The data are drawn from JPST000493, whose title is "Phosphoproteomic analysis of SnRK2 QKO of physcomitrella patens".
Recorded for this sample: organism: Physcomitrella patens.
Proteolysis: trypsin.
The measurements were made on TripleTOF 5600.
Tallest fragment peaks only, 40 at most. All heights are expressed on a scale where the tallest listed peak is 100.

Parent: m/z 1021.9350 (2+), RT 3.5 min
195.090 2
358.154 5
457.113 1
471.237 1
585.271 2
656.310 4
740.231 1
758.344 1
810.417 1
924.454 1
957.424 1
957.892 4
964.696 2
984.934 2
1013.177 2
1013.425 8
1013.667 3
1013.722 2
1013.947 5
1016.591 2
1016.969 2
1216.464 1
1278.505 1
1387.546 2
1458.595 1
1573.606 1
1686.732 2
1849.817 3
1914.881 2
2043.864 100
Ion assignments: 195.090 [b2] | 358.154 [b3] | 471.237 [b4] | 585.271 [b5] | 656.310 [b6] | 1013.425 [p-NH3^2] | 1387.546 [y10] | 1458.595 [y11]
Best match: GHYLNATAGTC(gsh)EEMIK (prob. 20%); alternatively GHYLNATAGTC(gsh)EEMLK (prob. 20%); alternatively none of these (prob. 60%)
The I/L forms fit the peaks equally well.